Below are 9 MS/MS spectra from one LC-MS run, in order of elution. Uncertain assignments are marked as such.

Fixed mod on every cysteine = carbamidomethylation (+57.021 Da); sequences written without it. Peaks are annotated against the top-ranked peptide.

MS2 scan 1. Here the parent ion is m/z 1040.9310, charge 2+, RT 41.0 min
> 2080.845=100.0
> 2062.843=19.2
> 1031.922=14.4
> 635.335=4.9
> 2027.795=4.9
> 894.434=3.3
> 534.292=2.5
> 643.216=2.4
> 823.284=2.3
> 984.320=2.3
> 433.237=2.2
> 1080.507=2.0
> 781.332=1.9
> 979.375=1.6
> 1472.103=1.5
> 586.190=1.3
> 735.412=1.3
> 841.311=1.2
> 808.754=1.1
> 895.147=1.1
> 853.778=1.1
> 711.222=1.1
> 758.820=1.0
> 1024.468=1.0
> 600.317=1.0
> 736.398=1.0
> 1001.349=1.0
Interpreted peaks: 433.237 = y4, 534.292 = y5 +T, 635.335 = y6 +T, 894.434 = y8 +CV, 1080.507 = y9 +W, 781.332 = y13++, 841.311 = b8, 1001.349 = b9 +C, 984.320 = b9-NH3, 1031.922 = parent-H2O++, 2080.845 = parent
Likeliest peptide: QCSGSTGYCWCVTTTGQK [strong, 90%]
Chemical formula: C84H129N25O31S3
Backbone bonds with an ion: 7 of 17

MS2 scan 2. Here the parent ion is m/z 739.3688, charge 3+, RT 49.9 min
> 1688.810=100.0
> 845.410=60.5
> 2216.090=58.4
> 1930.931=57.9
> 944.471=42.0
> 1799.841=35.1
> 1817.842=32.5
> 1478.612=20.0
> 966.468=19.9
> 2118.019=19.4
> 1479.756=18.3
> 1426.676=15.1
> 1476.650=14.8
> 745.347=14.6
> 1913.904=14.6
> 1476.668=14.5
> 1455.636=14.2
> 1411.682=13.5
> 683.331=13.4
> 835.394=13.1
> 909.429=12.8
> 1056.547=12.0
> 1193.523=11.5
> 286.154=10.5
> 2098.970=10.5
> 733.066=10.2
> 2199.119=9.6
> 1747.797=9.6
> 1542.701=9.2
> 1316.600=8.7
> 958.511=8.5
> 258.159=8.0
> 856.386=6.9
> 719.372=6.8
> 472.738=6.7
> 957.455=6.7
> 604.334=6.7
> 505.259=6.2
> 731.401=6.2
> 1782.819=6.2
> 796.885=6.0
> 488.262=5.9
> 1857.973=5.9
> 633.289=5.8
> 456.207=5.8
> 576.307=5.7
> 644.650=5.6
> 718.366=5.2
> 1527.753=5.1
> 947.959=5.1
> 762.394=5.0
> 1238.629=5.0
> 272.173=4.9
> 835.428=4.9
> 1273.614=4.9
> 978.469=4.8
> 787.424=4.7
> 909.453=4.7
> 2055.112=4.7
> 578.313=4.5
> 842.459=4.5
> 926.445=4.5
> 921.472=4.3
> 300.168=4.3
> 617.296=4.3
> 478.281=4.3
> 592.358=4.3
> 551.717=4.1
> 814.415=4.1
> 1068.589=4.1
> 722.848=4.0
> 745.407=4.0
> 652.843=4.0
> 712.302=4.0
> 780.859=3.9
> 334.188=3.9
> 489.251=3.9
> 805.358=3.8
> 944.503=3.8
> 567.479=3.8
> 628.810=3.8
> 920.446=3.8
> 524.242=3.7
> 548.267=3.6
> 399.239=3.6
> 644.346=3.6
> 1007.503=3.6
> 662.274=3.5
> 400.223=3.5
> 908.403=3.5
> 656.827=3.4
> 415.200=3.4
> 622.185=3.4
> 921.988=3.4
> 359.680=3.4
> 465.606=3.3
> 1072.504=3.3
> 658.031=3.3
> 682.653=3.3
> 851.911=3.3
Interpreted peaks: 505.259 = y4, 604.334 = y5 +V, 718.366 = y6 +N, 944.471 = y8 +PE, 472.738 = y8++, 1316.600 = y11 +DEQ, 722.848 = y12++ +K, 1688.810 = y14 +PF, 1817.842 = y15 +E, 909.429 = y15++, 1930.931 = y16 +L, 286.154 = b2 +VW, 399.239 = b3 +L, 415.200 = y7-H2O++, 926.445 = y8-H2O, 1426.676 = y12-H2O, 1799.841 = y15-H2O, 1913.904 = y16-NH3, 957.455 = y16-NH3++, 2098.970 = y17-H2O, 258.159 = a2, 2216.090 = parent, 617.296 = internal-PFKDE, 683.331 = internal-PENVKD, 745.347 = internal-PFKDEQ
Likeliest peptide: VWLEPFKDEQPENVKDDK [very strong, 99%]
Chemical formula: C100H150N24O33
Backbone bonds with an ion: 9 of 17

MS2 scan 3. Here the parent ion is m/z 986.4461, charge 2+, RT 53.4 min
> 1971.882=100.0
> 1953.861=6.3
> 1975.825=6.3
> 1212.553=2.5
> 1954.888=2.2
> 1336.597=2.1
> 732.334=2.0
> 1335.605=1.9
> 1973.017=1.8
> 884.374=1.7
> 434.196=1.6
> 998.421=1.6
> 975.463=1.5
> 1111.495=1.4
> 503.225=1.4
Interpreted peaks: 434.196 = y4, 884.374 = y8, 998.421 = y9 +N, 1111.495 = y10 +I, 1212.553 = y11 +T, 503.225 = b4, 1971.882 = parent
Likeliest peptide: VKCDAWTINSFTDGDSR [strong, 90%]
Chemical formula: C83H126N24O30S
Backbone bonds with an ion: 6 of 16

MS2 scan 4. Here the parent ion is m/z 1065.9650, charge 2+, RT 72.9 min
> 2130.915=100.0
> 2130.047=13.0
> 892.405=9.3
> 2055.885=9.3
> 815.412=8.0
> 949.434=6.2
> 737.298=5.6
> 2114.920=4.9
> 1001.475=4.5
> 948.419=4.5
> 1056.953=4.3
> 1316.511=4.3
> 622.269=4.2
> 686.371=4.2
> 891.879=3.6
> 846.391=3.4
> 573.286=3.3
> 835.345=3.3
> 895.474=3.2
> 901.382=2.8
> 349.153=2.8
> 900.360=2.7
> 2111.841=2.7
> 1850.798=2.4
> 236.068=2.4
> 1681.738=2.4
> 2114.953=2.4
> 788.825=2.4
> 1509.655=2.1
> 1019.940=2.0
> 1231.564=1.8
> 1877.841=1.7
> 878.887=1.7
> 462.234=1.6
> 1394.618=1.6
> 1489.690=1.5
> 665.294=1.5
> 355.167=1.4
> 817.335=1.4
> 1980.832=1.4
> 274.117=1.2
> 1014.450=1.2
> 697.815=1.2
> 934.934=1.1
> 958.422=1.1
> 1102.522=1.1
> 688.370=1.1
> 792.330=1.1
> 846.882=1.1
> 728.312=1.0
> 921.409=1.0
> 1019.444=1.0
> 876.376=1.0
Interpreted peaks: 236.068 = y2 +CG, 349.153 = y3 +L, 462.234 = y4 +L, 622.269 = y5 +C, 737.298 = y6 +D, 900.360 = y7 +Y, 1316.511 = y11, 901.382 = y15++, 573.286 = b5, 686.371 = b6 +I, 815.412 = b7 +E, 1001.475 = b9 +GE, 1102.522 = b10 +T, 1231.564 = b11 +E, 1394.618 = b12 +Y, 697.815 = b12++, 1509.655 = b13 +D, 835.345 = b14++ +C, 891.879 = b15++ +L, 948.419 = b16++ +L, 2055.885 = b17 +C, 1877.841 = b16-H2O, 1019.444 = b17-H2O++, 1019.940 = b17-NH3++, 1056.953 = parent-H2O++, 2130.915 = parent
Likeliest peptide: SELKDIEGETEYDCLLCG [very strong, 99%]
Chemical formula: C88H139N21O36S2
Backbone bonds with an ion: 13 of 17

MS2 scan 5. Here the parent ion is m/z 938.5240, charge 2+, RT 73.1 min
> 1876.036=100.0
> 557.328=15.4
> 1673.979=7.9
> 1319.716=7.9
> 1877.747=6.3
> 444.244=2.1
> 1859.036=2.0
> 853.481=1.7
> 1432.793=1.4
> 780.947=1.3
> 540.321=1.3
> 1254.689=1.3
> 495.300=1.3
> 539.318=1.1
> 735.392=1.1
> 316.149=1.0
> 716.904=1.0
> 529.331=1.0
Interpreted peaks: 1319.716 = y12, 1432.793 = y13 +L, 716.904 = y13++, 780.947 = y14++ +K, 1673.979 = y15 +I, 316.149 = b3 +SDI, 444.244 = b4 +K, 557.328 = b5 +L, 735.392 = b14++, 539.318 = b5-H2O, 529.331 = a5, 1876.036 = parent
Likeliest peptide: SDIKLPETTSIQGVIFK [strong, 90%]
Chemical formula: C85H142N20O27
Backbone bonds with an ion: 5 of 16

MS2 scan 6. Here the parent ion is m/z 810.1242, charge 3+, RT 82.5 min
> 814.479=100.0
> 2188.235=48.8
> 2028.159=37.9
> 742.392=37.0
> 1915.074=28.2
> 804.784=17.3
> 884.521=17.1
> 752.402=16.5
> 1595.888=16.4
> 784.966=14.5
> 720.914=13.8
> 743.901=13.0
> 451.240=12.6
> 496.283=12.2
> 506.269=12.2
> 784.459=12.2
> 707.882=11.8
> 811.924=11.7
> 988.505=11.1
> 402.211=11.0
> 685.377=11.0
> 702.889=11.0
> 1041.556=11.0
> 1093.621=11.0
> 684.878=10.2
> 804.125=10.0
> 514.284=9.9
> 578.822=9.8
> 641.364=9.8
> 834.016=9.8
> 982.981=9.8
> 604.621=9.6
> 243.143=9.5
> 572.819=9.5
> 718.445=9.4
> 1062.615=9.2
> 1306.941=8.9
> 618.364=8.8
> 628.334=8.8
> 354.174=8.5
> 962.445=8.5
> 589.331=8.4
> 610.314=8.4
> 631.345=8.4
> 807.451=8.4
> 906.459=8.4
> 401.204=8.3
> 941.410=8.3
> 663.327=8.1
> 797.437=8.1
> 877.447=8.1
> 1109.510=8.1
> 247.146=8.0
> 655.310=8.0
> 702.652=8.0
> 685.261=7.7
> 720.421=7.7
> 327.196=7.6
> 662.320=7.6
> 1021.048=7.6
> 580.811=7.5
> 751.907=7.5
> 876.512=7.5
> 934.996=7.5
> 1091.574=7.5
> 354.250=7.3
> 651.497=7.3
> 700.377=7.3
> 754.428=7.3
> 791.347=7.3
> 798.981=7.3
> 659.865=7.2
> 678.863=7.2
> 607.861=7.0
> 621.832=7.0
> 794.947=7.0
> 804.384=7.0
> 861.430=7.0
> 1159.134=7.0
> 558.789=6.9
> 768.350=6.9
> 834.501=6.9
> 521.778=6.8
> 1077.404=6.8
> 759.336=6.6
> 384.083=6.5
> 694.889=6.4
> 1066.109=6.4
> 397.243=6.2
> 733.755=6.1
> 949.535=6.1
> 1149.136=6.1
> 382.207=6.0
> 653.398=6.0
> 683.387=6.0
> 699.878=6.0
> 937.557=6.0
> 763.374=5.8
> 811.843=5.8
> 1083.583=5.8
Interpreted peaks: 618.364 = y5, 814.479 = y7 +PV, 607.861 = y11++, 720.421 = y14++ +PGA, 784.459 = y15++ +K, 884.521 = y17++ +TV, 1915.074 = y18 +M(+15.99), 2028.159 = y19 +I, 1093.621 = y21++ +GT, 401.204 = b4, 514.284 = b5 +I, 861.430 = b8 +M(+15.99)TV, 707.882 = b14++, 949.535 = y18-NH3++, 1149.136 = y22-H2O++, 496.283 = b5-H2O, 797.437 = b8-CH4SO, 742.392 = b15-H2O++, 804.125 = parent-H2O+++, 397.243 = internal-SLPV, 784.966 = y15++ isotope
Likeliest peptide: LEGTIM(+15.99)TVKPGASLSLPVLNFPK [strong, 90%]
Chemical formula: C111H186N26O32S
Backbone bonds with an ion: 10 of 22

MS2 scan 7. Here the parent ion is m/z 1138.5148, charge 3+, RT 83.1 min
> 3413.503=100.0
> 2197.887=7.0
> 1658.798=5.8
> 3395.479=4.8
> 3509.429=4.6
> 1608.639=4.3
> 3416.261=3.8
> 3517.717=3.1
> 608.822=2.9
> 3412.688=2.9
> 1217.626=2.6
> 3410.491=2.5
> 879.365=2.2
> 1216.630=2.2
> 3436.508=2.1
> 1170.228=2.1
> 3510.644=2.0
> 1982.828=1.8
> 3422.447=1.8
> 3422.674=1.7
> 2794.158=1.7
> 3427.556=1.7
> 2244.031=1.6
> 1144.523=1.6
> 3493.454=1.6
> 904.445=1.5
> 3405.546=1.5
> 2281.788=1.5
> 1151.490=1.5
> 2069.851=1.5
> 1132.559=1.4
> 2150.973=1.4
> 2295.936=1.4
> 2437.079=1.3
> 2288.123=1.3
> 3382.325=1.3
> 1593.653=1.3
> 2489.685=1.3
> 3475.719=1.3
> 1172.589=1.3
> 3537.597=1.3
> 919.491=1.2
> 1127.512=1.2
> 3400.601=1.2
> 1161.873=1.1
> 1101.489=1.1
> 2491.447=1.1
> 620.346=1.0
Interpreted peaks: 620.346 = y5, 919.491 = y8 +EAV, 1216.630 = y11 +PEA, 608.822 = y11++, 1658.798 = y15, 2150.973 = y19, 1608.639 = b14, 2197.887 = b19, 2794.158 = b25, 3413.503 = parent, 1217.626 = y11 isotope
Likeliest peptide: GASNRPCDEIYCGQFPESEPEAEAVANFLR [weak, 60%]

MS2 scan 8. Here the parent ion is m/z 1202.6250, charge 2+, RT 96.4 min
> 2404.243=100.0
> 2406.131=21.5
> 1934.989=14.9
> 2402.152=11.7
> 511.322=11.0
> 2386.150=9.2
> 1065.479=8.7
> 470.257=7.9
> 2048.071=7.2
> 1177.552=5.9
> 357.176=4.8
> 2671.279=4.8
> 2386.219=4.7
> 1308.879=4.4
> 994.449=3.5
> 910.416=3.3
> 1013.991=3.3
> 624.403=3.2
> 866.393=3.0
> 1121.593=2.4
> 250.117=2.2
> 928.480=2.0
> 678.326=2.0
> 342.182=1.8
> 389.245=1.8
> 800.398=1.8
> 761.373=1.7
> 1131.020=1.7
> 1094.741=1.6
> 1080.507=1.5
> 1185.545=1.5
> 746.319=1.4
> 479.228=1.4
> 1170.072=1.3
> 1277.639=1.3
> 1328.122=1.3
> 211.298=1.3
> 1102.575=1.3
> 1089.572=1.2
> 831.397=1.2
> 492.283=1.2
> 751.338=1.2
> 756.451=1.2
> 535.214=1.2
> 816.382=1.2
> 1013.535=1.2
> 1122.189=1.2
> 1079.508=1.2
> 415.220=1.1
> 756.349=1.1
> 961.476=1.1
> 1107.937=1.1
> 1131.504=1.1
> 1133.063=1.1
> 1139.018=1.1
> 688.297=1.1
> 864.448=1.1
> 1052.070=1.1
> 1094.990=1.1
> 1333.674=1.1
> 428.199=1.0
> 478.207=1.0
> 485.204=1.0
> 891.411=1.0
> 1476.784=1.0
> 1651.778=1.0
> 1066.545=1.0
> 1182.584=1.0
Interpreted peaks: 511.322 = y5, 624.403 = y6 +L, 1476.784 = y14, 1934.989 = y18, 2048.071 = y19 +I, 357.176 = b3 +NLE, 470.257 = b4 +I, 928.480 = b8, 2404.243 = parent
Likeliest peptide: NLEIPTM(+15.99)ISTTGFDIMLPGLPK [weak, 60%]

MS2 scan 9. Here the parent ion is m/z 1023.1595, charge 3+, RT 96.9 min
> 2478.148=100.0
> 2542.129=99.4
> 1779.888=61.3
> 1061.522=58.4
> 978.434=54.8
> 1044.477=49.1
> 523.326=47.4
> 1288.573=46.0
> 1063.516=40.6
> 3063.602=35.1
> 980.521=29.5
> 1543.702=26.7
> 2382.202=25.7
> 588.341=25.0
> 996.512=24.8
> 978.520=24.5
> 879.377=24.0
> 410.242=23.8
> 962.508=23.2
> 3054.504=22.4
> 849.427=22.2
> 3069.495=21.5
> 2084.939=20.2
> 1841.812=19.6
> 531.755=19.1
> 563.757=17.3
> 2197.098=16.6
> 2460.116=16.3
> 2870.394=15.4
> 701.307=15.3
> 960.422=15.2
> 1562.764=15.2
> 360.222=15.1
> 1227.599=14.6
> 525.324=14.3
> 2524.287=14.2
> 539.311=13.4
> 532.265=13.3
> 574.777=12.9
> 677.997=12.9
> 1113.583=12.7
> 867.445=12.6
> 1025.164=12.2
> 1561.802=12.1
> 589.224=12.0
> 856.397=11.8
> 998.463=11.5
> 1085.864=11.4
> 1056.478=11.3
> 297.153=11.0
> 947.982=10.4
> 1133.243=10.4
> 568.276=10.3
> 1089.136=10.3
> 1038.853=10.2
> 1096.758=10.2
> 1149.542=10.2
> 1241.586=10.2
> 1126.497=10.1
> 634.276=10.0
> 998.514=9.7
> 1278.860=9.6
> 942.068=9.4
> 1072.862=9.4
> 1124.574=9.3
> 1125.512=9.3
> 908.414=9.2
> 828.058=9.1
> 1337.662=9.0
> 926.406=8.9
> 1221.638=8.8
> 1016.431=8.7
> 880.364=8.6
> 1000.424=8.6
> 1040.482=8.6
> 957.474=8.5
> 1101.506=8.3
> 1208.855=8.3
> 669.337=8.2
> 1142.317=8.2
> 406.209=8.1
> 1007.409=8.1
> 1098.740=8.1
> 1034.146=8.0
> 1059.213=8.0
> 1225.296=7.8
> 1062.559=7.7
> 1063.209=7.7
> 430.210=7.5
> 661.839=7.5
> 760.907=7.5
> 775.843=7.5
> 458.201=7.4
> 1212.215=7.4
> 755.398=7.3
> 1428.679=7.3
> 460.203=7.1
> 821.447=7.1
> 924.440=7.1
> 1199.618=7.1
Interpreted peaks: 701.307 = y5, 998.514 = y8 +LIA, 1779.888 = y17, 634.276 = b6, 879.377 = b8 +MN, 978.434 = b9 +V, 1125.512 = b10 +F, 1288.573 = b11 +Y, 568.276 = y4-H2O, 980.521 = y8-H2O, 661.839 = y11-NH3++, 960.422 = b9-H2O
Likeliest peptide: QSAM(+15.99)SIMNVFYPAGASGLNNLIADEYFK [moderate, 65%]; else QSAMSIM(+15.99)NVFYPAGASGLNNLIADEYFK [very weak, 20%]

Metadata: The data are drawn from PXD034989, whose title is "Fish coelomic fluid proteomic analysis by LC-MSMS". Digest: trypsin. Instrument | timsTOF Pro.